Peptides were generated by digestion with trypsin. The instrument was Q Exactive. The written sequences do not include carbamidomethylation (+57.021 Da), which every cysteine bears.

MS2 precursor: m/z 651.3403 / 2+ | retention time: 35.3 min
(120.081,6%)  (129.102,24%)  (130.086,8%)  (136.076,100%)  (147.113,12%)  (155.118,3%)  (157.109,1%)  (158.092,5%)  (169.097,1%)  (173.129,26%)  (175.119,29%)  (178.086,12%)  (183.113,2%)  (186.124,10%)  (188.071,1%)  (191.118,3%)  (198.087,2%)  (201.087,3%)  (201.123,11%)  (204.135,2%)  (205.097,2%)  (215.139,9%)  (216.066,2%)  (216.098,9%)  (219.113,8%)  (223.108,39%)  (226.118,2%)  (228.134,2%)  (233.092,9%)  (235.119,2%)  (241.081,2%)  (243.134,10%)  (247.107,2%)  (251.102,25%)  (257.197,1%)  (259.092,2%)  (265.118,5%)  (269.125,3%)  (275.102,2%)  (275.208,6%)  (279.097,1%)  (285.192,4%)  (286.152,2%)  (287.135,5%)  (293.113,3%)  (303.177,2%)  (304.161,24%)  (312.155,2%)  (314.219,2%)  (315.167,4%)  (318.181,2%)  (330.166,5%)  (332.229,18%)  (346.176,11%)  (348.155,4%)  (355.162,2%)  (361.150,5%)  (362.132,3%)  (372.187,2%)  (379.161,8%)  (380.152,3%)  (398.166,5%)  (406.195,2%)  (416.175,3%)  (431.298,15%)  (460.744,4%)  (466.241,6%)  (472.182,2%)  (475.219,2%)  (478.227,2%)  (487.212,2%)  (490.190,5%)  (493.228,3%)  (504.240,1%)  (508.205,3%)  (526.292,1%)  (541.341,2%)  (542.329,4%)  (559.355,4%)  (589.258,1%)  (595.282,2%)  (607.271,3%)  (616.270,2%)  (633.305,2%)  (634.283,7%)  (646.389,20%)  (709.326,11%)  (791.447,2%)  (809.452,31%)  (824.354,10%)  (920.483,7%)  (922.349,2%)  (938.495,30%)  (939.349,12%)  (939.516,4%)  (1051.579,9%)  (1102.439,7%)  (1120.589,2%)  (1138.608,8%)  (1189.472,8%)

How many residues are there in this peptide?
Residue count: 11.

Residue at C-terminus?
The residue is lysine (K).

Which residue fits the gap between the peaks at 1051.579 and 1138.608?
The match is serine (S): gap 87.029, residue mass 87.032.

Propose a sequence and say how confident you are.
{"YSIEYSQVGKK": "99%"}

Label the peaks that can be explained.
129.10 (y1-H2O) | 130.09 (y1-NH3) | 136.08 (immonium Y) | 147.11 (y1) | 173.13 (internal SI-CO) | 183.11 (internal SI-H2O) | 186.12 (internal GK) | 198.09 (internal SQ-H2O) | 201.12 (internal SI) | 215.14 (internal IE-CO) | 216.10 (internal SQ) | 223.11 (a2) | 228.13 (internal QV) | 233.09 (b2-H2O) | 243.13 (internal IE) | 251.10 (b2) | 257.20 (y2-H2O) | 265.12 (internal EY-CO) | 275.10 (internal EY-H2O) | 275.21 (y2) | 285.19 (internal VGK) | 293.11 (internal EY) | 312.16 (internal SIE-H2O) | 314.22 (y3-H2O) | 315.17 (internal SQV) | 330.17 (internal SIE) | 332.23 (y3) | 346.18 (b3-H2O) | 361.15 (internal YSQ-H2O) | 372.19 (internal SQVG) | 379.16 (internal YSQ) | 406.20 (internal IEY) | 431.30 (y4) | 460.74 (y8-H2O++) | 475.22 (b4-H2O) | 478.23 (internal YSQV) | 493.23 (b4) | 508.21 (internal EYSQ) | 526.29 (y9++) | 542.33 (y5-NH3) | 559.36 (y5) | 646.39 (y6) | 791.45 (y7-H2O) | 809.45 (y7) | 920.48 (y8-H2O) | 938.50 (y8) | 1051.58 (y9) | 1138.61 (y10)

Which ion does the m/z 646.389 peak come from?
That's y6 at m/z 646.389, in other words the last 6 residues (SQVGKK), charge 1+.

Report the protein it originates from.
Peptidase A2 domain-containing protein (TDE_2520, Q73JW7), residues 103 to 113 (not unique: other genes encoding it, 1).